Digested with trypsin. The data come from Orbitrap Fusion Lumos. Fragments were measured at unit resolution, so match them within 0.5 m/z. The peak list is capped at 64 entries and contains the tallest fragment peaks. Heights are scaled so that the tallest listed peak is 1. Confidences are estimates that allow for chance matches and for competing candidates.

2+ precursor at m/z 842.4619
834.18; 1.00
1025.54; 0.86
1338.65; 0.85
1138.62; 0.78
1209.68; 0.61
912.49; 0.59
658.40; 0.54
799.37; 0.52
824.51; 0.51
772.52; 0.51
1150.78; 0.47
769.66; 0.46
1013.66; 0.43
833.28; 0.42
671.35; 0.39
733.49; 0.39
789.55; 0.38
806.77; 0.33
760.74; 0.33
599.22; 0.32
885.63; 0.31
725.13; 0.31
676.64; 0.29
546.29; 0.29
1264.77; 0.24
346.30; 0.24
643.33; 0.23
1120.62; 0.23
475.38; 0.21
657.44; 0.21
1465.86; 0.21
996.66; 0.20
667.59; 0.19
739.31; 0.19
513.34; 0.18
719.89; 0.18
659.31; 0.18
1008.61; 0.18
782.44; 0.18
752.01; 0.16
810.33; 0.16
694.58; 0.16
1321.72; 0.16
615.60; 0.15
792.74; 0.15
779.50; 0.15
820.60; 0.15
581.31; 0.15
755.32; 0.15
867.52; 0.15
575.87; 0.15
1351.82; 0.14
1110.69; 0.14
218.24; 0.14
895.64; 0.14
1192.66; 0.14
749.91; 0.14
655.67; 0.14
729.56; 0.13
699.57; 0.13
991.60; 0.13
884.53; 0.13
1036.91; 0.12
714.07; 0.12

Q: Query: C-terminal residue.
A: Lysine, K.

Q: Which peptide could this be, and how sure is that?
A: AFNSNHQILLAEKAK
Posterior probability: 99%

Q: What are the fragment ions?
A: y2 +AK (218.24), y3 +K (346.30), y4 +E (475.38), y5 +A (546.29), y7 +LL (772.52), y8 +I (885.63), y9 +Q (1013.66), y10 +H (1150.78), y10^2+ (575.87), y11 +N (1264.77), y12 +S (1351.82), y12^2+ (676.64), y13 +N (1465.86), y13^2+ (733.49), b6 (671.35), b7 +Q (799.37), b8 +I (912.49), b9 +L (1025.54), b9^2+ (513.34), b10 +L (1138.62), b11 +A (1209.68), b12 +E (1338.65), b14^2+ +KA (769.66), y9-17 (996.66), y12-18^2+ (667.59), b7-17 (782.44), b9-17 (1008.61), b10-18 (1120.62), b11-17 (1192.66), b12-17 (1321.72), a6 (643.33), p-18^2+ (833.28)

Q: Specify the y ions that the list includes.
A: y2, y3, y4, y5, y7, y8, y9, y10, y11, y12 and y13.

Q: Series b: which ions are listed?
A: b6, b7, b8, b9, b10, b11, b12 and b14.

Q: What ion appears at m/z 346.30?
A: m/z 346.30 = y3; the last 3 residues (KAK), charge 1+.

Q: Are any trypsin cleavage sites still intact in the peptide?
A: n = 1; after K13.